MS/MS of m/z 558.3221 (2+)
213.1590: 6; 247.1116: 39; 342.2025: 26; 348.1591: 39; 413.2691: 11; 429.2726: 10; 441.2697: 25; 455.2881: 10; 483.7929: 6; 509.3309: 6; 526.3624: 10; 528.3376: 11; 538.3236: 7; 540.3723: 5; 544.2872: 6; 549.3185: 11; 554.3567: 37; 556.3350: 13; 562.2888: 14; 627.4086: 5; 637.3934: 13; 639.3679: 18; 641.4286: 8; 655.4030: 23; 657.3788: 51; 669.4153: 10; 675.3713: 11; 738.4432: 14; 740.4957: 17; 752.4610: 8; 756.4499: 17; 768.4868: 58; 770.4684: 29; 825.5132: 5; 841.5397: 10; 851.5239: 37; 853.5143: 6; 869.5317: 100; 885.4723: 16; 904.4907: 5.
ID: LVEVIK[hydroxyisobutyryl]TPM [probable]
Mods: hydroxyisobutyrylation on K6; Formula: C51H90N10O15S; Intensity explained: 64%; Cleavages seen: 7 of 8; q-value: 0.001; Protein: Hydroxyacyl-coenzyme A dehydrogenase, mitochondrial (Hadh, Q61425); Location: 180-188; Species: Mus musculus; Measured neutral mass: 1114.630 Da; Cleavage: one end was not made by the enzyme
Peak assignments: 213.16 -> b2, 247.11 -> y2, 342.20 -> b3, 348.16 -> y3, 429.27 -> internal IK[hydroxyisobutyryl]T, 441.27 -> b4, 483.79 -> b8++, 526.36 -> a5, 528.34 -> internal VIK[hydroxyisobutyryl]T, 544.29 -> y4-H2O, 549.32 -> precursor-H2O++, 554.36 -> b5, 556.34 -> internal EVIK[hydroxyisobutyryl], 562.29 -> y4, 675.37 -> y5, 768.49 -> b6, 841.54 -> a7, 851.52 -> b7-H2O, 869.53 -> b7, 885.47 -> y7-H2O

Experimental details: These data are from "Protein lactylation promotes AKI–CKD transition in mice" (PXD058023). Organism of origin: Mus musculus. Experimental condition: material: kidney. Digest: trypsin. Measurements were performed with timsTOF Pro as the instrument. These are deconvoluted peaks, so an ion of higher charge, the precursor included, can appear at its 1+ m/z.